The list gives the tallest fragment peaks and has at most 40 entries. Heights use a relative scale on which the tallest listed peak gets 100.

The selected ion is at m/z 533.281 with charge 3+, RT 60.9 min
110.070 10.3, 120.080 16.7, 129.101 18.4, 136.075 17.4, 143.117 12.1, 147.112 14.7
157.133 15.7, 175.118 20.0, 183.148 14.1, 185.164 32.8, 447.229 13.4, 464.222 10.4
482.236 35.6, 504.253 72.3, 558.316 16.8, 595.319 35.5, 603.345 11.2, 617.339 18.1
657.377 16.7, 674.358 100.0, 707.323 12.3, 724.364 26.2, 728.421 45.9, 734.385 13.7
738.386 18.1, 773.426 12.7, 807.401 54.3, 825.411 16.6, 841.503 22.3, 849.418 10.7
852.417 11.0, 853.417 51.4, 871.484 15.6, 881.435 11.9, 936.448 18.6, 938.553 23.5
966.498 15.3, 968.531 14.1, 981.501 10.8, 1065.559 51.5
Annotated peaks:
  110.070 immonium H
  175.118 y(1)
  447.229 y(4)
  464.222 b(5)-H2O
  482.236 b(5)
  504.253 y(5)
  595.319 b(6)
  617.339 y(6)
  674.358 y(7)
  724.364 b(7)
  773.426 y(8)
  807.401 b(8)-H2O
  825.411 b(8)
  981.501 b(10)
Call: HGSTVLETVGLGGQSR (99%)
Share of listed intensity explained: 46% | Bond coverage: 9 of 15 | Neutral mass: 1596.821 Da | Residues whose order the peaks leave open: H1-V5, G13-S15
Further peaks fit a co-eluting peptide: GAPLAVVHFR [z=2] - y(4) 558.316, y(6) 728.421, y(7) 841.503, y(8) 938.553

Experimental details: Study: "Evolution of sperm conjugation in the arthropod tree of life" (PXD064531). Experimental condition: organism: Cuerna striata; material: spermatostyles (pooled from several males); extract: SDS-PAGE gel slice, in-gel tryptic digest; fraction: gel slice 2. The enzyme used for digestion was trypsin. Instrument for these spectra: Orbitrap Fusion Lumos.